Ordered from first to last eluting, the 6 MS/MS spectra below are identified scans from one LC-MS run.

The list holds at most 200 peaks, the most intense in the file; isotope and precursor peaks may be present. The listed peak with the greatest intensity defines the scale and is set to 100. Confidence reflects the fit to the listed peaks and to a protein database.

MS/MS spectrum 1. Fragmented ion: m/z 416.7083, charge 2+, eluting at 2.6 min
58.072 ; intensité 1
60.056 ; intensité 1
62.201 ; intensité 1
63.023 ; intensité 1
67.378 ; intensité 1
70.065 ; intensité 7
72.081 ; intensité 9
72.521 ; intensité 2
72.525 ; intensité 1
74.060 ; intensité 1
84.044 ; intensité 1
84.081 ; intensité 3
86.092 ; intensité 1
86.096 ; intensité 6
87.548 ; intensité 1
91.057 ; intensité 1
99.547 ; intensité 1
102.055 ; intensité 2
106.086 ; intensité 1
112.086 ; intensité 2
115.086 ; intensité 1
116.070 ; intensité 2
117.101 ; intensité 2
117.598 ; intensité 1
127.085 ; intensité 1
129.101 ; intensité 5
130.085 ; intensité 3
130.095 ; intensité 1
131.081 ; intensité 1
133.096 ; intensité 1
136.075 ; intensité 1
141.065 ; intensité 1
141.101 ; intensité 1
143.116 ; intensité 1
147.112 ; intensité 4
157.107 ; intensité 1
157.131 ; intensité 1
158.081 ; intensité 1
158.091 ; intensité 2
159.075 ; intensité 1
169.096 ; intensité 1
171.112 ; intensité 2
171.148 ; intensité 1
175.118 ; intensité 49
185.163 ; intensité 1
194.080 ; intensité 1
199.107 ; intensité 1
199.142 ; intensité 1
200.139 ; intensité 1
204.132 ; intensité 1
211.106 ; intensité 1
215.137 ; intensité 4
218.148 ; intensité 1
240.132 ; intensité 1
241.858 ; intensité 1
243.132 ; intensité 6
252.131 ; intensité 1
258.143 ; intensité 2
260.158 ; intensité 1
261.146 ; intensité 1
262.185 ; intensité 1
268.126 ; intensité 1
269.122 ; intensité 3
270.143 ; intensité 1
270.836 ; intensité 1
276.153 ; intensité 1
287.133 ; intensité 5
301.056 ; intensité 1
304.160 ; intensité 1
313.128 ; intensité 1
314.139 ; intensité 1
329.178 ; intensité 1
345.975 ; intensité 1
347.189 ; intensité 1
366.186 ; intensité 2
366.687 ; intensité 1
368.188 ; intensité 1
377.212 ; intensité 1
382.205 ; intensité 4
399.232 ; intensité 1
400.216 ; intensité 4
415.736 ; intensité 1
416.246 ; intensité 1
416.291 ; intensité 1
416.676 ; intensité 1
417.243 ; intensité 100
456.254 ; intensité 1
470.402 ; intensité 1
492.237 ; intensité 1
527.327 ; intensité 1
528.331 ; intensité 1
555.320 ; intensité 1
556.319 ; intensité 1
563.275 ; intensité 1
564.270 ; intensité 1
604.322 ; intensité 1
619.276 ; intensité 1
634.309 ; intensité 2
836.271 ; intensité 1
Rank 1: TPAADTTR (0.99)
Calculated monoisotopic mass: 831.4086 Da; Error: -7.9 ppm; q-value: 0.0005; Residues whose order the peaks leave open: none
Fragment annotation: immonium P 70.07; a1 74.06; immonium R-NH3 112.09; PA-CO internal 141.10; y1-H2O 157.11; y1-NH3 158.09; PA internal 169.10; a2 171.11; y1 175.12; b2 199.11; PAA internal 240.13; b3-H2O 252.13; b3 270.14; y7++ 366.19; y7++ 13C 366.69; y3 377.21; y4 492.24; y5 563.28; y6 634.31

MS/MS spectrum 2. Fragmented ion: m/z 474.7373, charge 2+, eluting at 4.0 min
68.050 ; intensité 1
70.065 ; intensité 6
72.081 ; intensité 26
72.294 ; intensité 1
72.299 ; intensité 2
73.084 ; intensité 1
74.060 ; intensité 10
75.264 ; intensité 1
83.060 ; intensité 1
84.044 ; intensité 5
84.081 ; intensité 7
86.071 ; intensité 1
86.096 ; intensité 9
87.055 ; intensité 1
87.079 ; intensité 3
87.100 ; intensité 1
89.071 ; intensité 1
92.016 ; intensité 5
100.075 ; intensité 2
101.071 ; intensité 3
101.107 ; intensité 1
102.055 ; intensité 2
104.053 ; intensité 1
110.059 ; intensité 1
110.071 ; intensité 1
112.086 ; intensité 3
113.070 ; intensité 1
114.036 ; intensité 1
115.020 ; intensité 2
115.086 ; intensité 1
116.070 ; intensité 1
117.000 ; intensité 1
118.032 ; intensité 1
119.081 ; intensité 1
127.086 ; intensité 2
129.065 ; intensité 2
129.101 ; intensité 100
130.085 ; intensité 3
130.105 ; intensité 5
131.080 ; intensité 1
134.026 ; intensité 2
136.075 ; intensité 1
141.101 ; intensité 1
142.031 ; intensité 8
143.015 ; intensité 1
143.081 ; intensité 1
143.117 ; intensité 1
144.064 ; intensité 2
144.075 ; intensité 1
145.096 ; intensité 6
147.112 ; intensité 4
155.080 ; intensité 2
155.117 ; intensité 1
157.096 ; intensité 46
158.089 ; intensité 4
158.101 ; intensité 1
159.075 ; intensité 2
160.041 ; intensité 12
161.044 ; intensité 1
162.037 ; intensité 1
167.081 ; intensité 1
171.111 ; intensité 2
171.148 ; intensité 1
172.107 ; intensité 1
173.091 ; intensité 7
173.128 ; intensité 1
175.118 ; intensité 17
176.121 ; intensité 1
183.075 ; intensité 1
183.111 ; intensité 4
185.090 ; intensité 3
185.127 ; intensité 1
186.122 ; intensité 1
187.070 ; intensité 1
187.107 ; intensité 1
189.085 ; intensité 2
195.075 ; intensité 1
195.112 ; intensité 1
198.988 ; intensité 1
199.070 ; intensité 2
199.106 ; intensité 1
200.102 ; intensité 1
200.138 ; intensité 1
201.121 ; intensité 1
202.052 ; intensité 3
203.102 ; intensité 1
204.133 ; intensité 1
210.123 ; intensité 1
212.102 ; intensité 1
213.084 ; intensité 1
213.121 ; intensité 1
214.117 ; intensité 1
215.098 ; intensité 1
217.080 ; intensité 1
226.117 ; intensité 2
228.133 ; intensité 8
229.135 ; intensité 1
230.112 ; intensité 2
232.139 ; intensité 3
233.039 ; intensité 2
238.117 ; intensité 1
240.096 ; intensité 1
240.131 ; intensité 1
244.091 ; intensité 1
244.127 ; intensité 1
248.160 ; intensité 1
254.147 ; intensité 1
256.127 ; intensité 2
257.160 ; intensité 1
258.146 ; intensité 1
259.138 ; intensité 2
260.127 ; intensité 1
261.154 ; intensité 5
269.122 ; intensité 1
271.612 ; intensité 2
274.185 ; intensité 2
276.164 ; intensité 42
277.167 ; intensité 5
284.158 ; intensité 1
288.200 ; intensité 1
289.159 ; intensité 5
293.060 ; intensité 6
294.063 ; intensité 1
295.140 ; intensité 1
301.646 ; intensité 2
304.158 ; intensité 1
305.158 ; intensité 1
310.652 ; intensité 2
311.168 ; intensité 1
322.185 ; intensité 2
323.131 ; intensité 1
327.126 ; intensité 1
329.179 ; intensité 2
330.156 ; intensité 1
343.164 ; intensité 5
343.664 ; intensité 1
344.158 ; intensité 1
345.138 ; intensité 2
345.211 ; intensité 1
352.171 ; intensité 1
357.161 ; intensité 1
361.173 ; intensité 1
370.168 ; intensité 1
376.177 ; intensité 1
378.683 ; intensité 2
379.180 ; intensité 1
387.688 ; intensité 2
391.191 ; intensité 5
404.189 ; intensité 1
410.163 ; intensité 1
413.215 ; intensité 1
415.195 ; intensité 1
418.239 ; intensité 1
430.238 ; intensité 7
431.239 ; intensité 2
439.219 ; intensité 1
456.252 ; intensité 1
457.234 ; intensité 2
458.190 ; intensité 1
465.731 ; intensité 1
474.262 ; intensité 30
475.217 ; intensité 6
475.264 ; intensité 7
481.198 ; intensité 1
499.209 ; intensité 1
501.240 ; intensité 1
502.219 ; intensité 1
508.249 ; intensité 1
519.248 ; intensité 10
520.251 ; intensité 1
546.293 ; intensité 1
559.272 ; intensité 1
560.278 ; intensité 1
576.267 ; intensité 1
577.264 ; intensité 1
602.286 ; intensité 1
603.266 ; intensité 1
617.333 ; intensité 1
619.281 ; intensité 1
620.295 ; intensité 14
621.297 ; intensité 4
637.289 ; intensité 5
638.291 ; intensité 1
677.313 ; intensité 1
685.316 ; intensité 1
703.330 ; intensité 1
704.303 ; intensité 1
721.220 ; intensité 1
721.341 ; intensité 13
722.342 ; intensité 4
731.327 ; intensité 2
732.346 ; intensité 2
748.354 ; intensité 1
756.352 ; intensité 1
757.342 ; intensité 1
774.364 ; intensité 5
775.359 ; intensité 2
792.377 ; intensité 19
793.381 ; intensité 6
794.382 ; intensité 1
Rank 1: GVATTQDTR (0.99)
Calculated monoisotopic mass: 947.4672 Da; Error: -7.6 ppm; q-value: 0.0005; Residues whose order the peaks leave open: G1-V2
Fragment annotation: immonium V 72.08; immonium V 13C 73.08; immonium T 74.06; immonium Q-NH3 84.04; immonium Q 101.07; immonium R-NH3 112.09; a2 129.10; a2 13C 130.11; VA-CO internal 143.12; AT-CO internal 145.10; AT-H2O internal 155.08; b2 157.10; y1-NH3 158.09; b2 13C 158.10; VA internal 171.11; AT internal 173.09; y1 175.12; y1 13C 176.12; TT-H2O internal 185.09; DT-CO internal 189.09; DT-H2O internal 199.07; a3 200.14; TT internal 203.10; b3-H2O 210.12; TQ-H2O internal 212.10; DT internal 217.08; b3 228.13; b3 13C 229.14; TQ internal 230.11; QD internal 244.09; y2-NH3 259.14; y4++ 260.13; y2 276.16; y2 13C 277.17; y5-H2O++ 301.65; y5++ 310.65; b4-H2O 311.17; TQD-H2O internal 327.13; b4 329.18; TQD internal 345.14; y6-H2O++ 352.17; y6++ 361.17; y7-H2O++ 387.69; y3 391.19; prec-H2O++ 465.73; y4-H2O 501.24; y4-NH3 502.22; y4 519.25; y4 13C 520.25; y5-H2O 602.29; y5-NH3 603.27; y5 620.30; y5 13C 621.30; y6-H2O 703.33; y6 721.34; y6 13C 722.34; b8-H2O 756.35; b8 774.36; y7 792.38; y7 13C 793.38; y7 13C2 794.38

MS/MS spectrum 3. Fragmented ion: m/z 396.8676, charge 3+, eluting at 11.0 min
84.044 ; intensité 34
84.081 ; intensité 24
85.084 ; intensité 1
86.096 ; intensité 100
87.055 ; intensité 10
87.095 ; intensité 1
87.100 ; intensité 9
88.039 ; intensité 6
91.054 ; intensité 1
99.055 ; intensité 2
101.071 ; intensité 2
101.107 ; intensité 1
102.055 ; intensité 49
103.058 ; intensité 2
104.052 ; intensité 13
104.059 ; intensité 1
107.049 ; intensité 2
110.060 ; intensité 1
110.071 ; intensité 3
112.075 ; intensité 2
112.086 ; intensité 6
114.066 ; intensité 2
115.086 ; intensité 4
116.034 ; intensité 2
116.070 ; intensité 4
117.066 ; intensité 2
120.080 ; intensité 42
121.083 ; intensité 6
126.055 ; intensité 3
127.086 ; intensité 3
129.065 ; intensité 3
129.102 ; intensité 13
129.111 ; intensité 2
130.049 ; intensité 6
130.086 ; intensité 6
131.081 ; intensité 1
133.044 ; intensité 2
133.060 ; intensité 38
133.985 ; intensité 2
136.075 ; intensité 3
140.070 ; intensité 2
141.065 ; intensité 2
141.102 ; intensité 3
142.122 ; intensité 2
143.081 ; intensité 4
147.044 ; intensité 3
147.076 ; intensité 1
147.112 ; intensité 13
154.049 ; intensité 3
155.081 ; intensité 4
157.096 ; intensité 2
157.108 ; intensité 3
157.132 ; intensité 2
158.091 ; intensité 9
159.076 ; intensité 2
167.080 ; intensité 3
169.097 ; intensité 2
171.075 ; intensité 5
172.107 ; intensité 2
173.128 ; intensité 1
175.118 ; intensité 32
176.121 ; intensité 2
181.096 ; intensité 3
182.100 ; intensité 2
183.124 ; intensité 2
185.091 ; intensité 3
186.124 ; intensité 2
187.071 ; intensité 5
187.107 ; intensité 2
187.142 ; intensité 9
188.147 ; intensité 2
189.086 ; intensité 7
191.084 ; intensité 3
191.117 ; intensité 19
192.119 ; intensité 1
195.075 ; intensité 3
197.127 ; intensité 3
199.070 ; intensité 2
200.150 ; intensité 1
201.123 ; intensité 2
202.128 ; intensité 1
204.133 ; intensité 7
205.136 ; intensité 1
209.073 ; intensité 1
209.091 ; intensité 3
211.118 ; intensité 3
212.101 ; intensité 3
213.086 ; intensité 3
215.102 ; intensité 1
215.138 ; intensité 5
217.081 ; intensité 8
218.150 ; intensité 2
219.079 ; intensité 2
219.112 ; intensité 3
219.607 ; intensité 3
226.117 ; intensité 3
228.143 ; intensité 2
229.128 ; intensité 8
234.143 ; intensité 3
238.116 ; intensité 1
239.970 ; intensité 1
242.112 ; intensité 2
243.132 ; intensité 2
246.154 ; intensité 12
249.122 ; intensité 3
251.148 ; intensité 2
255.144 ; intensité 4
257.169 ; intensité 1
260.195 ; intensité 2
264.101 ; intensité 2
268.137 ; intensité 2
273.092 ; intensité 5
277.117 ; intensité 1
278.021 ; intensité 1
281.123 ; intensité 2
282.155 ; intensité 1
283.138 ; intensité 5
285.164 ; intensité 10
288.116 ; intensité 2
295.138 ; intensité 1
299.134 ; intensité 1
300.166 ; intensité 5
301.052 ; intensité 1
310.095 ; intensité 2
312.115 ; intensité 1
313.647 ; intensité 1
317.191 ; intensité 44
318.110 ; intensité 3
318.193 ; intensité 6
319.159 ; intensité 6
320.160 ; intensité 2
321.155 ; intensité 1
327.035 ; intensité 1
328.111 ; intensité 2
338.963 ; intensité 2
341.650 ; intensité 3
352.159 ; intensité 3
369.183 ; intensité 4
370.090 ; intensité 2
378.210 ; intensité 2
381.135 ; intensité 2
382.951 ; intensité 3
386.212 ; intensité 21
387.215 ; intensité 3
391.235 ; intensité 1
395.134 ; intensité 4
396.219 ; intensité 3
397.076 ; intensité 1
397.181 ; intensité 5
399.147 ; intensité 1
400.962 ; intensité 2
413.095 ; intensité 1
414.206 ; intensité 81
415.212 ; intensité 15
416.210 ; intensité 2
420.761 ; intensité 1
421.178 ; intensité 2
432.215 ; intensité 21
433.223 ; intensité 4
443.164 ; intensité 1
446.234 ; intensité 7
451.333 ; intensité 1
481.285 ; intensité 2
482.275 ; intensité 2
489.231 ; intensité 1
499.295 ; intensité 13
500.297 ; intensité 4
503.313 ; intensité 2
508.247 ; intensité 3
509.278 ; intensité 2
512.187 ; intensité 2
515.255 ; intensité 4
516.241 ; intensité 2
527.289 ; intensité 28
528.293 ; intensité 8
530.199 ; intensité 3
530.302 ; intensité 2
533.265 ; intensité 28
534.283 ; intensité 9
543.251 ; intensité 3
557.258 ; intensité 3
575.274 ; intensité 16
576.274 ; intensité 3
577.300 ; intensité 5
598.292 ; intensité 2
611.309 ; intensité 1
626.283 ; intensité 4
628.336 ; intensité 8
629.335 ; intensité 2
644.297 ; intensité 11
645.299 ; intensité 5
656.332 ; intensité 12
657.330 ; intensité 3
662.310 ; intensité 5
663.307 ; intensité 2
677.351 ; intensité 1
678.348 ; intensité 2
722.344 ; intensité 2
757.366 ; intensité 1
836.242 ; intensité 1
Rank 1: RAGELETDAAR (0.99)
Calculated monoisotopic mass: 1187.5895 Da; Error: -7.1 ppm; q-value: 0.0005; Residues whose order the peaks leave open: R1-A2
Fragment annotation: immonium E-H2O 84.04; immonium L/I 86.10; immonium L/I 13C 87.10; immonium D 88.04; AG-CO internal 101.07; immonium E 102.06; immonium E 13C 103.06; immonium R-NH3 112.09; AA-CO internal 115.09; AG internal 129.07; a1 129.11; AA internal 143.08; y1-H2O 157.11; y1-NH3 158.09; GE-CO internal 159.08; y1 175.12; y1 13C 176.12; GE internal 187.07; TD-CO internal 189.09; TD-H2O internal 199.07; a2 200.15; b2-NH3 211.12; EL-CO internal 215.14; TD internal 217.08; b2 228.14; y2-NH3 229.13; EL internal 243.13; y2 246.15; b5-H2O++ 255.14; a3 257.17; b3-NH3 268.14; b3 285.16; TDA internal 288.12; y3-NH3 300.17; y3 317.19; y3 13C 318.19; y9+++ 321.16; a4 386.21; a4 13C 387.22; b4 414.21; b4 13C 415.21; y4 432.22; a5 499.30; a5 13C 500.30; b5-H2O 509.28; y5-H2O 515.26; y5-NH3 516.24; b5 527.29; b5 13C 528.29; y5 533.27; a6 628.34; a6 13C 629.34; y6-H2O 644.30; y6-H2O 13C 645.30; b6 656.33; b6 13C 657.33; y6 662.31

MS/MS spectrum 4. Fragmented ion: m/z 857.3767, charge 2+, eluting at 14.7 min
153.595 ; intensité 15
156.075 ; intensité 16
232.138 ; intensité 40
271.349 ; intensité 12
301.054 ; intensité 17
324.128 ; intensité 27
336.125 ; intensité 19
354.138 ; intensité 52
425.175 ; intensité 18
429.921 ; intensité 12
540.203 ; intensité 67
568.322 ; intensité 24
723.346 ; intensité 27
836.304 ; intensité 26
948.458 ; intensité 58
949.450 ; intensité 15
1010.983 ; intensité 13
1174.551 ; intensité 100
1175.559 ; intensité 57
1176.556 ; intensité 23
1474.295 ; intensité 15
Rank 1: TDHADPEPGAPHAADGR (0.90)
Calculated monoisotopic mass: 1712.7503 Da; Error: -6.7 ppm; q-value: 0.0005; Residues whose order the peaks leave open: T1-H3, P6-E7, P8-A10, P11-D15, G16-R17
Fragment annotation: y2 232.14; DHA internal 324.13; b3-H2O 336.13; b3 354.14; b4 425.18; b5 540.20; y7 723.35; y10 948.46; y12 1174.55; y12 13C 1175.56; y12 13C2 1176.56

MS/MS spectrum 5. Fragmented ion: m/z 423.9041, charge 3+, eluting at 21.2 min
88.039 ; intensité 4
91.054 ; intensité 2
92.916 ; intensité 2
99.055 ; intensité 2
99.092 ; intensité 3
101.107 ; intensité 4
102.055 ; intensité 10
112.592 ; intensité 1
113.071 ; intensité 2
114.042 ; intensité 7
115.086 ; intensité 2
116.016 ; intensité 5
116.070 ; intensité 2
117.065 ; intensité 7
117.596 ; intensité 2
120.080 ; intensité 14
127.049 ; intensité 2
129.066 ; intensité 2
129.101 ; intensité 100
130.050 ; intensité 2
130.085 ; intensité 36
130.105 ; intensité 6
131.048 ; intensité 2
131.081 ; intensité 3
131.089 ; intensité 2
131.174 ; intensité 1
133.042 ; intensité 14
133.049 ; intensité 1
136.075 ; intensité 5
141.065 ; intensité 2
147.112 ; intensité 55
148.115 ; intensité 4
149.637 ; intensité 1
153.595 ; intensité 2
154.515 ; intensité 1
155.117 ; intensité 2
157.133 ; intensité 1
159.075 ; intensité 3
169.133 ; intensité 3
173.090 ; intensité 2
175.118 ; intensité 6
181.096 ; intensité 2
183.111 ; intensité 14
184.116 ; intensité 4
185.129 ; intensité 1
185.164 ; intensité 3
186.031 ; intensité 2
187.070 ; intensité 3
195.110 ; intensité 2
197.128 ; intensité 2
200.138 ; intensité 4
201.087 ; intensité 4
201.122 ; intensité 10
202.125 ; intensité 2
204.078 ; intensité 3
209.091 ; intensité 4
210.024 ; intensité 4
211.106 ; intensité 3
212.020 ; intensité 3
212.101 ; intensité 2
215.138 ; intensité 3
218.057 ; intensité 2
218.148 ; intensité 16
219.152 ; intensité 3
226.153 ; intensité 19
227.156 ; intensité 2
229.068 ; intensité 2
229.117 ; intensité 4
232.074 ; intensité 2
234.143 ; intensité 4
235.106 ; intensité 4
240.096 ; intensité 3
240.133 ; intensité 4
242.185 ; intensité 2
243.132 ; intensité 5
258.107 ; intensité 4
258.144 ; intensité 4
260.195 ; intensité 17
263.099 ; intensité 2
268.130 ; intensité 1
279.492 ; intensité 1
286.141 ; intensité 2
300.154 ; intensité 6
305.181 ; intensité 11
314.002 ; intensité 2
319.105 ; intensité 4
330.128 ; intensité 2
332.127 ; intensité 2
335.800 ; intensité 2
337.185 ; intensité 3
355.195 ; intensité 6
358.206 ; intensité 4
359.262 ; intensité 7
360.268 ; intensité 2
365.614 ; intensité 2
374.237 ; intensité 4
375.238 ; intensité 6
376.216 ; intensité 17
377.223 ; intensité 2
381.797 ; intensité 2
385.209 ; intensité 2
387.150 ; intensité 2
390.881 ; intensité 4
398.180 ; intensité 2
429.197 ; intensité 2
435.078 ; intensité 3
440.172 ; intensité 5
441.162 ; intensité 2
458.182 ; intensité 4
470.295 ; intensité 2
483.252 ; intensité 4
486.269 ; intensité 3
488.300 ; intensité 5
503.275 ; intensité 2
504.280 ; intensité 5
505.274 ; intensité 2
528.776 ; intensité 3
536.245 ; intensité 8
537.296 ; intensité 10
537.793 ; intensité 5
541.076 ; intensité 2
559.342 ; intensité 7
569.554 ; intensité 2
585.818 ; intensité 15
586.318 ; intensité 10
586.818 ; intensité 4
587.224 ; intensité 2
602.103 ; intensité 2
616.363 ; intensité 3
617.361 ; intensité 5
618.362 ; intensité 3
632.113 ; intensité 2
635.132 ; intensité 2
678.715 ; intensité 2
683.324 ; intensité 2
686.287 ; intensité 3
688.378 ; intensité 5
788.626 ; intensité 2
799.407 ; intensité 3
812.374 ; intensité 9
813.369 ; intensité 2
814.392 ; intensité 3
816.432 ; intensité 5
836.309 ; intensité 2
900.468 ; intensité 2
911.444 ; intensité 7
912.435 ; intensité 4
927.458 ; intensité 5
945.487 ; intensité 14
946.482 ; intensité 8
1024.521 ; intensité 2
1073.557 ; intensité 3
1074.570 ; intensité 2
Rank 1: VPKEQEAEVLK (0.99)
Calculated monoisotopic mass: 1268.6976 Da; Error: -5.6 ppm; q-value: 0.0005; Residues whose order the peaks leave open: none
Fragment annotation: immonium K 101.11; immonium E 102.06; y1-H2O 129.10; y1-NH3 130.09; y1-H2O 13C 130.11; y1 147.11; y1 13C 148.12; a2 169.13; b2 197.13; y2-H2O 242.19; y2 260.20; AEV internal 300.15; EAE internal 330.13; PKE-H2O internal 337.19; PKE internal 355.20; y3 359.26; y3 13C 360.27; EQE internal 387.15; y10+++ 390.88; EAEV internal 429.20; EQEA internal 458.18; y4-H2O 470.30; PKEQ internal 483.25; y4 488.30; y9-NH3++ 528.78; y9++ 537.30; y9++ 13C 537.79; y5 559.34; y10++ 585.82; y10++ 13C 586.32; y10++ 13C2 586.82; y6 688.38; y7-NH3 799.41; y7 816.43; b8 911.44; y8-H2O 927.46; y8 945.49; y9 1073.56; y9 13C 1074.57

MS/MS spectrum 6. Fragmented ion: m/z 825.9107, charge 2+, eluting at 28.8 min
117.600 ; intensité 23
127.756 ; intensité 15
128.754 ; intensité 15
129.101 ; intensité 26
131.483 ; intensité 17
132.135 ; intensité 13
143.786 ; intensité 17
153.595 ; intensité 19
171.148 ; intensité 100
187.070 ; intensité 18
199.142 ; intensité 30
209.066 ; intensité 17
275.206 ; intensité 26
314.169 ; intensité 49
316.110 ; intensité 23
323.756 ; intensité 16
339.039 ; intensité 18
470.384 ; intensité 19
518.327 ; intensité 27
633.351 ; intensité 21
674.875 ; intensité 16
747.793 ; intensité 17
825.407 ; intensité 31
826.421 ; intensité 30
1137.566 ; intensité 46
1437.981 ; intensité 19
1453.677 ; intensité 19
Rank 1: VVDAEFEEVDKDKK (0.90)
Calculated monoisotopic mass: 1649.8148 Da; Error: -4.8 ppm; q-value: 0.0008; Residues whose order the peaks leave open: A4-E5, F6-V9, K11-D12
Fragment annotation: y1-H2O 129.10; a2 171.15; DA internal 187.07; b2 199.14; y2 275.21; b3 314.17; DAE internal 316.11; y4 518.33; y5 633.35; y9 1137.57

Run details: Species: Nitrospira moscoviensis. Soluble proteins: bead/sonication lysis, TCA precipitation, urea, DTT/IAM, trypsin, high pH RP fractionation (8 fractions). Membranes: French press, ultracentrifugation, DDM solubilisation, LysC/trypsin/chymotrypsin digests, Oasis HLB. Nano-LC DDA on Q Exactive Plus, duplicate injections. Sample conditions: run type: fraction series; strain: M-1; genome: NZ_CP011801.1; material: cells; medium: NOB mineral salts medium with nitrite; setting: membrane bioreactor, steady state; extract: soluble protein fraction, high pH reversed-phase fractionated; fraction: high pH fraction 1. Digestion of the proteins employed trypsin.